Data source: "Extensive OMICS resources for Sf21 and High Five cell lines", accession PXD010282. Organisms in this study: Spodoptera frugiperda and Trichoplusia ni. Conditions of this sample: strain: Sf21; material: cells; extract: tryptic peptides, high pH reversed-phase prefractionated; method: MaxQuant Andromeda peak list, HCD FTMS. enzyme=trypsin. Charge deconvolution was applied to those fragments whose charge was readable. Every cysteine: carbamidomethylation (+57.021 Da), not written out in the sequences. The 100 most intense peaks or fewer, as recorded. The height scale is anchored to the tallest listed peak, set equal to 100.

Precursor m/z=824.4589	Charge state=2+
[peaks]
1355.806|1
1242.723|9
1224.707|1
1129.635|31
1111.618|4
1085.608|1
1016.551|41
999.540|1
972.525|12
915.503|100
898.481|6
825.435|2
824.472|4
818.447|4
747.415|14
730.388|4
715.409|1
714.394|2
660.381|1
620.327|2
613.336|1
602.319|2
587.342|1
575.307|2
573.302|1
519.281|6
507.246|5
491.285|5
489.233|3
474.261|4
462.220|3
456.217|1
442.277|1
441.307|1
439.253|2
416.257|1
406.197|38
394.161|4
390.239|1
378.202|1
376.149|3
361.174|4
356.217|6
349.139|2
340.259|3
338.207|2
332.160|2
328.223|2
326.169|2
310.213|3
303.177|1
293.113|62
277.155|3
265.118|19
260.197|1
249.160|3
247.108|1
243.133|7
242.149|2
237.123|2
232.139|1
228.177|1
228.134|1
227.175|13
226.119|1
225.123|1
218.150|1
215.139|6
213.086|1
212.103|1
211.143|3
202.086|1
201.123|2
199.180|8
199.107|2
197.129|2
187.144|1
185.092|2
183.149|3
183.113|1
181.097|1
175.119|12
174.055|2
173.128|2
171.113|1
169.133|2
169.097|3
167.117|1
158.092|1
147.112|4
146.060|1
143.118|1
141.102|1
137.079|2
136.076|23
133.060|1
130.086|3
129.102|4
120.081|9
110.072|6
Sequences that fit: {"YELLLTPAPSFLQR": "confident"}
PTMs: none | Monoisotopic mass: 1646.9032 Da | Error: +0.0 ppm | Share of listed intensity explained: 80% | Measured neutral mass: 1646.903 Da | Residues whose order the peaks leave open: Y1-E2, P9-F11
Assigned peaks: 175.119 = y_1, 303.177 = y_2, 416.257 = y_3, 747.415 = y_6, 818.447 = y_7, 915.503 = y_8, 1016.551 = y_9, 1129.635 = y_10, 1242.723 = y_11, 1355.806 = y_12, 293.113 = b_2, 406.197 = b_3, 519.281 = b_4, 158.092 = y_1-NH3, 730.388 = y_6-NH3, 898.481 = y_8-NH3, 1111.618 = y_10-H2O, 1224.707 = y_11-H2O, 715.409 = b_6-H2O, 265.118 = a_2, 378.202 = a_3, 491.285 = a_4, 141.102 = internal-PA-CO, 169.097 = internal-PA, 171.113 = internal-TP-CO, 181.097 = internal-TP-H2O, 185.092 = internal-PS, 187.144 = internal-LT-CO, 197.129 = internal-LT-H2O, 199.107 = internal-TP, 199.180 = internal-LL-CO, 215.139 = internal-LT, 225.123 = internal-EL-H2O, 227.175 = internal-LL, 242.149 = internal-LQ, 243.133 = internal-EL, 310.213 = internal-LLT-H2O, 328.223 = internal-LLT, 332.160 = internal-PSF, 338.207 = internal-ELL-H2O, 340.259 = internal-LLL, 356.217 = internal-ELL, 441.307 = internal-LLLT, 573.302 = internal-PSFLQ, 613.336 = internal-PAPSFL, 120.081 = imm. F, 136.076 = imm. Y, 137.079 = imm. Y 13C, 228.177 = internal-LL 13C